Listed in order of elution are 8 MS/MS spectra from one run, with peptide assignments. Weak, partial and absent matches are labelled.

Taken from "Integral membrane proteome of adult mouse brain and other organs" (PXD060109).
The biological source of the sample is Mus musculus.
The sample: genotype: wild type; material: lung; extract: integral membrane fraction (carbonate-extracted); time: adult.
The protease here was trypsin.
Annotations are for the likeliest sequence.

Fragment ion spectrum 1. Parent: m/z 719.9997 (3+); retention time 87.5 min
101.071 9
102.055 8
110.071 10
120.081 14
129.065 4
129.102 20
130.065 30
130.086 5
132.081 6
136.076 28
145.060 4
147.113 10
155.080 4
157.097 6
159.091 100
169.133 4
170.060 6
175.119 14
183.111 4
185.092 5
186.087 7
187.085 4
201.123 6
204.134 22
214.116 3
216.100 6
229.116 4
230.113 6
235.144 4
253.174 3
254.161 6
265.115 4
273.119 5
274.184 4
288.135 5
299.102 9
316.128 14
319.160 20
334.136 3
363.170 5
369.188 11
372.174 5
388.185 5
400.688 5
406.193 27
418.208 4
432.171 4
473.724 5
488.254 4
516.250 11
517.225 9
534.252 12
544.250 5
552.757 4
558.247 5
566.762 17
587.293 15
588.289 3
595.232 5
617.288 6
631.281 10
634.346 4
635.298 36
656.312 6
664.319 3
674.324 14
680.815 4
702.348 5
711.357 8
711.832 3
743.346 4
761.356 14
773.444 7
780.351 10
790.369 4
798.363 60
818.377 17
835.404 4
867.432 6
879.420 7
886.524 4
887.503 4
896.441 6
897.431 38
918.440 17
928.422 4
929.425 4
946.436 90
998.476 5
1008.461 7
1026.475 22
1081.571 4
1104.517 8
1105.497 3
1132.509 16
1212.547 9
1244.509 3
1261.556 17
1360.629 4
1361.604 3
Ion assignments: {"y(1)": 147.11, "y(2)": 204.13, "y(3)": 319.16, "y(4)": 406.19, "y(5)": 534.25, "y(6)": 635.30, "y(7)": 798.36, "y(8)": 897.43, "y(9)": 1026.48, "y(10)": 1212.55, "b(2)": 254.16, "b(3)": 369.19, "b(5)": 587.29, "b(6)": 674.32, "b(7)": 761.36, "b(8)": 818.38, "b(9)": 946.44, "b(9)^2": 473.72, "b(10)": 1132.51, "b(10)^2": 566.76, "b(11)": 1261.56, "b(11)^2": 631.28, "b(12)": 1360.63, "b(12)^2": 680.82, "y(1)-H2O": 129.10, "y(1)-NH3": 130.09, "y(4)-H2O": 388.19, "y(5)-NH3": 517.23, "y(6)-H2O": 617.29, "y(7)-H2O": 780.35, "y(8)-H2O": 879.42, "y(9)-H2O": 1008.46, "b(6)-H2O": 656.31, "b(7)-H2O": 743.35, "b(7)-H2O^2": 372.17, "b(8)-H2O^2": 400.69, "b(9)-H2O": 928.42, "b(10)-NH3^2": 558.25, "a(9)": 918.44, "a(10)": 1104.52, "internal SG": 145.06, "internal GQ": 186.09, "internal EV-CO": 201.12, "internal EV": 229.12, "internal TQ": 230.11, "internal YT": 265.12, "internal SGQ": 273.12, "internal WE-CO": 288.14, "internal WE": 316.13, "internal DFA": 334.14, "internal TQSN(+0.98)": 432.17, "immonium Q": 101.07, "immonium E": 102.06, "immonium F": 120.08, "immonium Y": 136.08, "immonium W": 159.09, "b(9)-H2O iso1": 929.43}
Proposed peptide: RPDFASSGQWEVYTQSN(+0.98)GK
Match confidence: near certain
Runners-up: -
Precursor error: +0.4 ppm; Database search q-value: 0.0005; Source protein: Dimethylaniline monooxygenase [N-oxide-forming] 2 (Fmo2, Q8K2I3); Protein's organism: Mus musculus; Neutral mass: 2156.977 Da; Residues whose order the peaks leave open: R1-P2, F4-A5

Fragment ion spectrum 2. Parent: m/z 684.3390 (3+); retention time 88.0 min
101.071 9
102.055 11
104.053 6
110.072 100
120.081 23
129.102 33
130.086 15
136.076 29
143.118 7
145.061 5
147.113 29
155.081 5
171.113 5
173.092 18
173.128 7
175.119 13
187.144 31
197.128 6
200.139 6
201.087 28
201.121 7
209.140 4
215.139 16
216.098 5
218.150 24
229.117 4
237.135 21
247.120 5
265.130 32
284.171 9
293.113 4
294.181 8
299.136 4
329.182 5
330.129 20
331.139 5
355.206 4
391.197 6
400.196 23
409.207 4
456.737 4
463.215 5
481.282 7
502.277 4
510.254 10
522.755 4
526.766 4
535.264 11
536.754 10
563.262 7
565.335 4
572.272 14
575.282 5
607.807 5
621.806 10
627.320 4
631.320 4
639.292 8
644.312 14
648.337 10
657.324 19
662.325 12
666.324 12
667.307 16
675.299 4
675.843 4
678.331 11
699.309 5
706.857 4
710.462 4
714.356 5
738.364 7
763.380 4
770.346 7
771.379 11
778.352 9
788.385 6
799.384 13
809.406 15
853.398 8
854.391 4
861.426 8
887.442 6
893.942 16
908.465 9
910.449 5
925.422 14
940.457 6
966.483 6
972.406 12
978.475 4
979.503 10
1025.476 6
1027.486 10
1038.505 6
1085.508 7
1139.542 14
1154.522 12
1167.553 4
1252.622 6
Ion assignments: {"y(1)": 147.11, "y(2)": 218.15, "y(4)": 510.25, "y(5)": 639.29, "y(6)": 738.36, "y(7)": 809.41, "y(8)": 908.47, "y(9)": 979.50, "y(10)": 1139.54, "y(11)": 1252.62, "y(16)^2": 893.94, "b(2)": 265.13, "b(5)": 563.26, "b(6)": 662.33, "b(7)": 799.38, "b(7)^2": 400.20, "b(8)^2": 456.74, "b(9)^2": 536.75, "b(10)^2": 572.27, "b(11)^2": 621.81, "b(12)^2": 657.32, "b(13)^2": 706.86, "b(14)^2": 771.38, "y(1)-H2O": 129.10, "y(1)-NH3": 130.09, "y(2)-H2O": 200.14, "y(2)-NH3": 201.12, "y(3)-H2O": 329.18, "b(2)-H2O": 247.12, "b(6)-H2O": 644.31, "a(2)": 237.14, "a(5)": 535.26, "p-H2O^3": 678.33, "internal AV-CO": 143.12, "internal AV": 171.11, "internal EA-CO": 173.09, "internal EA": 201.09, "internal VE": 229.12, "internal EY": 293.11, "internal PNS": 299.14, "internal AVEY": 463.22, "immonium E": 102.06, "immonium H": 110.07, "immonium Y": 136.08}
Proposed peptide: (+27.99)-VHPNSVHIC(+57.02)AVAVEYEAK
Match confidence: very likely
Runners-up: -
Precursor error: +0.5 ppm; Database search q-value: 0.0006; Source protein: NADPH--cytochrome P450 reductase (Por, P37040); Protein's organism: Mus musculus; Neutral mass: 2049.995 Da; Residues whose order the peaks leave open: V1-H2, P3-S5, Y15-E16

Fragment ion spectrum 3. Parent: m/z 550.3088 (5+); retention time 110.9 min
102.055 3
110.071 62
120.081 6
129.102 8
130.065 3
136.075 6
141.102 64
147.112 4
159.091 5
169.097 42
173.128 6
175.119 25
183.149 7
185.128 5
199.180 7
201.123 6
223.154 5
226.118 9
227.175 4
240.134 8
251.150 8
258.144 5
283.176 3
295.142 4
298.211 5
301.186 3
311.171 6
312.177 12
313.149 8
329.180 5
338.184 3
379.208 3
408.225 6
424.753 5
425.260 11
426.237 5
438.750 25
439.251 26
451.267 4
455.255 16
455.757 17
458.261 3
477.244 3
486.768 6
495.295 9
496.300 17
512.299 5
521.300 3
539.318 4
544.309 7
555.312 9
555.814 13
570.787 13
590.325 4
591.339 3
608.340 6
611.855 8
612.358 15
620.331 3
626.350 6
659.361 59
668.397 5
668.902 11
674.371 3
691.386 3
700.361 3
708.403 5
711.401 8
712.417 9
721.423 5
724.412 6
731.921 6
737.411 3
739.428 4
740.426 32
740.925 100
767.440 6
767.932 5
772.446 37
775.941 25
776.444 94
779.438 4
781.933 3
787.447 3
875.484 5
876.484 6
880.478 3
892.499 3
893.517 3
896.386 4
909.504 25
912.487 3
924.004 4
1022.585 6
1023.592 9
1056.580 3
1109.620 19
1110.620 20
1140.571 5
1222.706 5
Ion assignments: none made
Proposed peptide: not identified
Neutral mass: 2746.508 Da

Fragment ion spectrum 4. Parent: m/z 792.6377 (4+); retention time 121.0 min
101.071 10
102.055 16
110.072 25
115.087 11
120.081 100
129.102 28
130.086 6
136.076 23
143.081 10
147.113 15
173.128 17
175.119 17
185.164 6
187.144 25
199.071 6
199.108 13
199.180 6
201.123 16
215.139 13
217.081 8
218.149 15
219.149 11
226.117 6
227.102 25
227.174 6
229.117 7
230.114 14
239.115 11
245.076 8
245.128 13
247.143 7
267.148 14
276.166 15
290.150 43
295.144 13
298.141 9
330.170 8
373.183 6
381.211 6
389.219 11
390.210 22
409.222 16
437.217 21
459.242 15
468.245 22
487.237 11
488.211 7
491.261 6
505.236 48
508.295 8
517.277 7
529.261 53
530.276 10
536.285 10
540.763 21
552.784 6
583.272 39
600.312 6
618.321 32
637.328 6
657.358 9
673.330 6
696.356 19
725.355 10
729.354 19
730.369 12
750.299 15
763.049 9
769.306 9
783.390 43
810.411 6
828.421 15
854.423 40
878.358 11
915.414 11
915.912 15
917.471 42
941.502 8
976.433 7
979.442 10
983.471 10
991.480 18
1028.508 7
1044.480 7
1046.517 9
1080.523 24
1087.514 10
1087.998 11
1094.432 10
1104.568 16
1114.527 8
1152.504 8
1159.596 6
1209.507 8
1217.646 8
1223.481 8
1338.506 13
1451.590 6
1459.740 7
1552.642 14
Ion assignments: {"y(1)": 175.12, "y(2)": 276.17, "y(3)": 390.21, "y(4)": 505.24, "y(5)": 618.32, "y(6)": 769.31, "b(2)": 239.12, "b(5)": 600.31, "b(6)": 729.35, "b(7)": 828.42, "b(8)": 941.50, "y(3)-NH3": 373.18, "y(4)-NH3": 488.21, "b(7)-H2O": 810.41, "immonium Q": 101.07, "immonium E": 102.06, "immonium H": 110.07, "immonium F": 120.08, "immonium Y": 136.08}
Proposed peptide: HTTIFEVLPEKADRDQYELLC(+47.98)LDNTR
Match confidence: long shot
Runners-up: -
Neutral mass: 3166.522 Da

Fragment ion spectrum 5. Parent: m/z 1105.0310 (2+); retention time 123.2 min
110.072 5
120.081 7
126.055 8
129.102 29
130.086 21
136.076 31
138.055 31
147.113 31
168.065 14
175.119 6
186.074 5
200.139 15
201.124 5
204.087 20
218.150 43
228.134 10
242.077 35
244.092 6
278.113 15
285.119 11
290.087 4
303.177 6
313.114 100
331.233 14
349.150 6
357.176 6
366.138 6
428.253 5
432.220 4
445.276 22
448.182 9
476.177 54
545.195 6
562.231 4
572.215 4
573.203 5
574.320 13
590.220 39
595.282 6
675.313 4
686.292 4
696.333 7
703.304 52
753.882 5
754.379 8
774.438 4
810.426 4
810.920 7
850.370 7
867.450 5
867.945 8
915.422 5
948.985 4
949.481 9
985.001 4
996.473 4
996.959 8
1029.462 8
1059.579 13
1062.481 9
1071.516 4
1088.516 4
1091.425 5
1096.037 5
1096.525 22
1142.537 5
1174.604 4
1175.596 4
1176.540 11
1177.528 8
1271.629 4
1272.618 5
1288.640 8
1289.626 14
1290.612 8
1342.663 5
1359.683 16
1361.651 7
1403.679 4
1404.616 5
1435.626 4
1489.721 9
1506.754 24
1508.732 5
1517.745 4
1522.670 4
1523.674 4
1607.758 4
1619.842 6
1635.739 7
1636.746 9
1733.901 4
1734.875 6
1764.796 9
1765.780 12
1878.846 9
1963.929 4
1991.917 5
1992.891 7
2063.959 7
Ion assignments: {"y(1)": 147.11, "y(2)": 218.15, "y(3)": 331.23, "y(4)": 445.28, "y(5)": 574.32, "y(7)": 774.44, "y(9)": 1059.58, "y(10)": 1174.60, "y(11)": 1288.64, "y(12)": 1359.68, "y(13)": 1506.75, "y(13)^2": 753.88, "y(14)": 1619.84, "y(14)^2": 810.43, "y(15)": 1733.90, "y(15)^2": 867.45, "y(16)^2": 948.99, "b(3)": 242.08, "b(4)": 313.11, "b(5)": 476.18, "b(6)": 590.22, "b(7)": 703.30, "b(8)": 850.37, "b(13)": 1435.63, "b(14)": 1522.67, "b(15)": 1635.74, "b(16)": 1764.80, "b(17)": 1878.85, "b(18)": 1991.92, "y(1)-H2O": 129.10, "y(1)-NH3": 130.09, "y(2)-H2O": 200.14, "y(2)-NH3": 201.12, "y(4)-NH3": 428.25, "y(11)-NH3": 1271.63, "y(12)-NH3": 1342.66, "y(13)-NH3": 1489.72, "b(6)-H2O": 572.22, "a(4)": 285.12, "a(5)": 448.18, "a(7)": 675.31, "p-H2O^2": 1096.04, "p-NH3^2": 1096.53, "internal NI": 228.13, "internal EN": 244.09, "internal YN": 278.11, "internal AYN": 349.15, "internal IEN": 357.18, "immonium F": 120.08, "immonium Y": 136.08, "y(13)^2 iso1": 754.38, "y(15)^2 iso1": 867.95, "b(14) iso1": 1523.67, "b(15) iso1": 1636.75}
Proposed peptide: SN(-17.03)GAYNIFANDRESIENLAK
Match confidence: likely
Runners-up: -
Neutral mass: 2208.047 Da

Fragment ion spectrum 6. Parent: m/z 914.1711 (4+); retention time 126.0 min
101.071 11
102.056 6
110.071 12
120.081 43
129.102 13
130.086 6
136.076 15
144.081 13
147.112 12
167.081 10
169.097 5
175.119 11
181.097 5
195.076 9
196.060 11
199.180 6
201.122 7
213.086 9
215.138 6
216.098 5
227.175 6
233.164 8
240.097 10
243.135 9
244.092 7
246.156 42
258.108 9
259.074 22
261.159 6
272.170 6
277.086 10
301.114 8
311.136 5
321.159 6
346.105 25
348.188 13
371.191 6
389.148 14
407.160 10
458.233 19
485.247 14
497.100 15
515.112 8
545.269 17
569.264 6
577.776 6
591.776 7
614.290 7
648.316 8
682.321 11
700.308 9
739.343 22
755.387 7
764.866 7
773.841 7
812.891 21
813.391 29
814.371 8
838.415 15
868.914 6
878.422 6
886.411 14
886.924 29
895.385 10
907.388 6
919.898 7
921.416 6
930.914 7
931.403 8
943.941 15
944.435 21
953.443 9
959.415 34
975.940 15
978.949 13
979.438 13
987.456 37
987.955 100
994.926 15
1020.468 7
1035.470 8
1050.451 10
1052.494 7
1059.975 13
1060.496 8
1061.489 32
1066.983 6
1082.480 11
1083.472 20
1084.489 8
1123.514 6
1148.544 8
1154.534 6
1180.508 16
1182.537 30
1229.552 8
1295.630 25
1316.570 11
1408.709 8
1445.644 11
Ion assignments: {"y(1)": 175.12, "y(2)": 246.16, "y(3)^2": 181.10, "y(4)": 458.23, "y(5)": 545.27, "y(6)": 682.32, "y(7)": 739.34, "y(8)": 838.42, "y(9)": 953.44, "y(10)": 1082.48, "y(11)": 1229.55, "y(12)": 1316.57, "y(13)": 1445.64, "y(14)^2": 773.84, "y(16)^2": 895.39, "y(17)^2": 930.91, "y(18)^2": 959.42, "y(19)^2": 994.93, "b(2)": 261.16, "b(3)": 348.19, "b(5)": 614.29, "b(10)": 1083.47, "b(11)": 1182.54, "b(11)^2": 591.78, "b(12)": 1295.63, "b(12)^2": 648.32, "b(13)": 1408.71, "b(16)^2": 868.91, "y(20)-NH3^2": 1050.45, "a(2)": 233.16, "internal GGE": 244.09, "internal GAD(+57.02)": 301.11, "internal LEQ": 371.19, "immonium Q": 101.07, "immonium E": 102.06, "immonium H": 110.07, "immonium F": 120.08}
Proposed peptide: FLSEHPGGEEVLLEQAGAD(+57.02)ATESFEDVGHSPDAR
Match confidence: likely
Runners-up: -
Neutral mass: 3652.655 Da

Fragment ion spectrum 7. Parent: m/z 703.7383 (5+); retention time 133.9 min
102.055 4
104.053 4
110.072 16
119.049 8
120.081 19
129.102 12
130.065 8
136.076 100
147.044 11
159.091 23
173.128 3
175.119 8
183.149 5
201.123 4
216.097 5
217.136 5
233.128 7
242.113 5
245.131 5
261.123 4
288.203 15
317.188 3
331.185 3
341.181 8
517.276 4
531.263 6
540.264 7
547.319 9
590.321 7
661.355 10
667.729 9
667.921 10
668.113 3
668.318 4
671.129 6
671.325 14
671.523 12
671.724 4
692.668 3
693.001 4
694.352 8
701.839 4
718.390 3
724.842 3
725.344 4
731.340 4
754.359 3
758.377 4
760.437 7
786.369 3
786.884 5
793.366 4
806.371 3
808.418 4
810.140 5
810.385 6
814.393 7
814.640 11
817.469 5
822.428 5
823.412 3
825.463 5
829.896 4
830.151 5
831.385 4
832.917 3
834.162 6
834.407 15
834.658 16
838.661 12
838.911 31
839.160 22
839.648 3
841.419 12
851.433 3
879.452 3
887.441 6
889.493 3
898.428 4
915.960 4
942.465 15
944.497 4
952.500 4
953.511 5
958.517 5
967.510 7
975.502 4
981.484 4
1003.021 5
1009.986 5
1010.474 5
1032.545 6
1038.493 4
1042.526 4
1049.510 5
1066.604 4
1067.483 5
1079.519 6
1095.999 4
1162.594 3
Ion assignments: {"y(1)": 175.12, "y(2)": 288.20, "y(5)": 694.35, "y(6)": 841.42, "y(7)": 942.47, "y(8)": 1079.52, "y(8)^2": 540.26, "y(10)^2": 701.84, "y(11)^2": 758.38, "y(12)^2": 822.43, "y(15)^2": 1009.99, "y(16)^2": 1067.48, "y(26)^5": 671.13, "b(2)": 261.12, "b(6)": 754.36, "b(13)^2": 806.37, "y(6)-H2O": 823.41, "y(8)-H2O^2": 531.26, "a(2)": 233.13, "immonium E": 102.06, "immonium M": 104.05, "immonium H": 110.07, "immonium F": 120.08, "immonium Y": 136.08, "immonium W": 159.09, "y(26)^5 iso1": 671.33, "y(26)^5 iso2": 671.52, "y(26)^5 iso3": 671.72}
Proposed peptide: YPIEH(+57.02)GIITNWDDMEKIWHHTFYNELR
Match confidence: long shot
Runners-up: YPIEHGIITNWDD(+57.02)MEKIWHHTFYNELR (long shot)
Neutral mass: 3513.655 Da

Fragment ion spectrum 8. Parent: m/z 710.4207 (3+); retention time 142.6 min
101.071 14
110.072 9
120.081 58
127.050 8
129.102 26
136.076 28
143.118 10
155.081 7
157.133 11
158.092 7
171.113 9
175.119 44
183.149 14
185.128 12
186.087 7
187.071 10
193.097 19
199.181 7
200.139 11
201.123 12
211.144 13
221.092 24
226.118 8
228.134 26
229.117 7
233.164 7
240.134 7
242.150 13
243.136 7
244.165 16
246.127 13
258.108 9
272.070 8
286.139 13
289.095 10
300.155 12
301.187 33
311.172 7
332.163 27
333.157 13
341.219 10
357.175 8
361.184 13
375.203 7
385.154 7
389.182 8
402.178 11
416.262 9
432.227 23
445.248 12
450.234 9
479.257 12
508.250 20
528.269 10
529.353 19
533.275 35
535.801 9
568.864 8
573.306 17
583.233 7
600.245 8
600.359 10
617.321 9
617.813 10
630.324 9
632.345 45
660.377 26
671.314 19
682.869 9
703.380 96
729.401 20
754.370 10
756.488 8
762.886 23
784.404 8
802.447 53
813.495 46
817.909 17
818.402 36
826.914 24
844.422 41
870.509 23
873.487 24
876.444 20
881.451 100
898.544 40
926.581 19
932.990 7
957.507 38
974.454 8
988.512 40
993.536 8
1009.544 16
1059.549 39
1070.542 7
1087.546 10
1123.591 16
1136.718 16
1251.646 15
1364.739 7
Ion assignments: {"y(1)": 175.12, "y(3)": 416.26, "y(4)": 529.35, "y(7)": 813.50, "y(8)": 926.58, "y(10)": 1136.72, "y(10)^2": 568.86, "y(17)^2": 898.54, "b(2)": 221.09, "b(10)": 993.54, "y(1)-NH3": 158.09, "a(2)": 193.10, "immonium Q": 101.07, "immonium Y": 136.08}
Proposed peptide: GYLPPGPTPLPLLGNLLQLR
Match confidence: very likely
Runners-up: -
Precursor error: -0.3 ppm; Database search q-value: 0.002; Source protein: Cytochrome P450 2S1 (Cyp2s1, Q9DBX6); Protein's organism: Mus musculus; Neutral mass: 2128.240 Da; Residues whose order the peaks leave open: G1-Y2, P4-L10, P11-L12, G14-L16, Q18-L19